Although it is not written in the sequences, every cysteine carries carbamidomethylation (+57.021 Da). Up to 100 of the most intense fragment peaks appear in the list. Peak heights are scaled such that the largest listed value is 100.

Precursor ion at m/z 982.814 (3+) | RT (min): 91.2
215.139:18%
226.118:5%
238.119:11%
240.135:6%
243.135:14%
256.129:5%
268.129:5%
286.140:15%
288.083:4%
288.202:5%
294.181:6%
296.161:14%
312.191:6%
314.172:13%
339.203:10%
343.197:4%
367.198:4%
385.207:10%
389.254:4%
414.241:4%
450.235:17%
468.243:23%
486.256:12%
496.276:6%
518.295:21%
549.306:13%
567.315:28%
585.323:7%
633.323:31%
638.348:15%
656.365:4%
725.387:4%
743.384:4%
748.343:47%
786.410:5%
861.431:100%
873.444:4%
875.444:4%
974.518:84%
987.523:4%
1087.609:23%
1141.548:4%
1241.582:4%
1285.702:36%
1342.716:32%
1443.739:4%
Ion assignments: 861.431: y7, 974.518: y8, 748.343: y6, 1285.702: y11, 1342.716: y12, 633.323: y5, 567.315: b6-H2O, 468.243: b5-H2O, 1087.609: y9, 518.295: y4, 215.139: a2, 638.348: b7-H2O, 243.135: b2, 296.161: b3-H2O, 314.172: b3, 486.256: b5, 238.119: internal-TGP-H2O, 385.207: b4, 585.323: b6, 312.191: internal-PTL, 294.181: internal-PTL-H2O, 256.129: internal-TGP, 288.202: y2, 743.384: b8, 725.387: b8-H2O, 389.254: y3, 656.365: b7, 367.198: b4-H2O, 343.197: internal-AATV, 288.083: internal-DGD
Candidate: ELAATVASTDAADGDDTGPTLILDDETIR
Assignment confidence: 90%
Modified residues: none | Molecular formula: C122H200N32O52 | Explained intensity: 84% | Cleavages seen: 17 of 28 | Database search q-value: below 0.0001 | Order taken from the database: E1-L2, T9-T17, P19-T20, I28-R29

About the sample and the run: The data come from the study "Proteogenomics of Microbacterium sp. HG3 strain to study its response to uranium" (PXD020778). The origin of the sample is Microbacterium sp. Sample conditions: strain: HG3. Cleavage enzyme: trypsin. The peptides were measured on Q Exactive HF.